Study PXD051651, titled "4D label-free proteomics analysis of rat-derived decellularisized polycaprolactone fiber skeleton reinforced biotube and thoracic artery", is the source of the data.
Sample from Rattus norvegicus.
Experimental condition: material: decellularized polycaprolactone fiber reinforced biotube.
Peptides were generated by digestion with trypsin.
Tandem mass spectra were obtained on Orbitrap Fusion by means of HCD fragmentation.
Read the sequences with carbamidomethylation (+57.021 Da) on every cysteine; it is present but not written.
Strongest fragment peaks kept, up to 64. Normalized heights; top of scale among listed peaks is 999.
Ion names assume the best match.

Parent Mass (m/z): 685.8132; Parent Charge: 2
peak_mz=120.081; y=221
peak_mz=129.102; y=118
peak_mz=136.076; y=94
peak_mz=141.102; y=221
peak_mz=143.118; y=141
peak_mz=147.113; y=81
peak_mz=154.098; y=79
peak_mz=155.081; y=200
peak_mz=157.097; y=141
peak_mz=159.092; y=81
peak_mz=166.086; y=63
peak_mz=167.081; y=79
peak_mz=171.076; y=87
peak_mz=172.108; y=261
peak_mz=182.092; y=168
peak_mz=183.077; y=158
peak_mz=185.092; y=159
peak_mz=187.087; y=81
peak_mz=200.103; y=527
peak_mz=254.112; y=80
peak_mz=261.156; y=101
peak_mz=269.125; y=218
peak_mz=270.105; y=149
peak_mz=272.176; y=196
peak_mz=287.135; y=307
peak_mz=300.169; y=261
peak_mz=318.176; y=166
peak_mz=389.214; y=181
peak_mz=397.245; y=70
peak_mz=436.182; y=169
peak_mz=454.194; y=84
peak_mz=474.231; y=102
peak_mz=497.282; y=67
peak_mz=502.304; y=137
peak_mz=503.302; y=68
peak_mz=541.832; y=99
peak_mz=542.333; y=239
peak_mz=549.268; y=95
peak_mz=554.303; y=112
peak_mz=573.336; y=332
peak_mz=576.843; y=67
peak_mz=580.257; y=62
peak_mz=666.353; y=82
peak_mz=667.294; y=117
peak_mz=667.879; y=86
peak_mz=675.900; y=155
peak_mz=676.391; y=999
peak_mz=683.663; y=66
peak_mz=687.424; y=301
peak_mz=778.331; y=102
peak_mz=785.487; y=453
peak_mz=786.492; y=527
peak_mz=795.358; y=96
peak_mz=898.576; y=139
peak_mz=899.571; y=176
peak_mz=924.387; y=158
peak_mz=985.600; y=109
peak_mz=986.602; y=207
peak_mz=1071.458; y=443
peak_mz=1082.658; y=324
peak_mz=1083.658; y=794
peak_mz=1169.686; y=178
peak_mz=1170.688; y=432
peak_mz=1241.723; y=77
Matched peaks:
120.08,imm(F)
129.10,y1-H2O
147.11,y1
159.09,imm(W)
261.16,y3
272.18,a2
300.17,b2
454.19,y9-NH3^2
580.26,y6
667.29,y7
778.33,y8-NH3
795.36,y8
924.39,y9
1071.46,y10
Rank 1: LWFEQSGMMGGK (confident, 99%)
PTMs: none | Molecular formula: C61H91N15O17S2 | Calculated mass: 1369.6159 Da | Error: -2.9 ppm | Cleavages seen: 7 of 11 | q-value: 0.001 | Observed mass: 1369.612 Da | Termini: one end was not made by the enzyme